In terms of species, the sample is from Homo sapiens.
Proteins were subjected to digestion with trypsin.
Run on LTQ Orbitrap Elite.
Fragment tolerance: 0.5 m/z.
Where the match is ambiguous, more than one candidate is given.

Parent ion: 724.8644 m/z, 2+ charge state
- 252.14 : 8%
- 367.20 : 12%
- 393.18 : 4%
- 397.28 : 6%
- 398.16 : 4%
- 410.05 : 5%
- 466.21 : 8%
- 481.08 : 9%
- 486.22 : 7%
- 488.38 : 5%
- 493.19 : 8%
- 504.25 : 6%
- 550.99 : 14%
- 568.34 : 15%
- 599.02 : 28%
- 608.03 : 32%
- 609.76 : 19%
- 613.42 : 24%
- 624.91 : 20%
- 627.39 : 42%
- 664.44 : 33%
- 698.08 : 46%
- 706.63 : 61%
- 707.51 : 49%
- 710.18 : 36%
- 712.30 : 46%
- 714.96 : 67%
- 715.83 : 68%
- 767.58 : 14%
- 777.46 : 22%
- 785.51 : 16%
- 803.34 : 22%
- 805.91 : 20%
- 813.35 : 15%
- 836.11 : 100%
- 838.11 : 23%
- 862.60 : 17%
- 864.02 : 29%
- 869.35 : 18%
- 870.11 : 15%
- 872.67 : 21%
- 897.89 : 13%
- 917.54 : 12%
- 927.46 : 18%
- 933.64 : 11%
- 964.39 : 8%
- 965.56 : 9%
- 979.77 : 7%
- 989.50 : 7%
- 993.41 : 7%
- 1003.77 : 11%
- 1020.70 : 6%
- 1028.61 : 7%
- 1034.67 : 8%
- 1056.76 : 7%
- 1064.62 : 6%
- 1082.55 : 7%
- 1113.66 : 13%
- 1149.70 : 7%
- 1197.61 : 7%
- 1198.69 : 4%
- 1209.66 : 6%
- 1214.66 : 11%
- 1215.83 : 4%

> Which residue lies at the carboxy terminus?
It is lysine (K).

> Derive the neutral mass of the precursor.
1447.714 Da, obtained as 2 × (m/z − 1.00728).

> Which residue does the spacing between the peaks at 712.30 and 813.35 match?
Spacing 101.05 -> threonine (T), residue mass 101.05.

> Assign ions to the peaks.
252.14 -> y2 +TK(+4.03), 367.20 -> y3 +D, 466.21 -> y4 +V, 613.42 -> y5 +F, 712.30 -> y6 +V, 813.35 -> y7 +T, 927.46 -> y8 +N, 1113.66 -> y10 +GE, 1214.66 -> y11 +T, 608.03 -> y11++, 393.18 -> b4, 836.11 -> b8, 1082.55 -> b10 +FV, 504.25 -> b5-H2O, 1064.62 -> b10-H2O, 715.83 -> p-H2O++, 1215.83 -> y11 isotope

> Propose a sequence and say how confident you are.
{"YATGENTVFVDTK(+4.03)": "high, 99%"}

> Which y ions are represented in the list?
y2, y3, y4, y5, y6, y7, y8, y10 and y11.

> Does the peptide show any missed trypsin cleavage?
None present.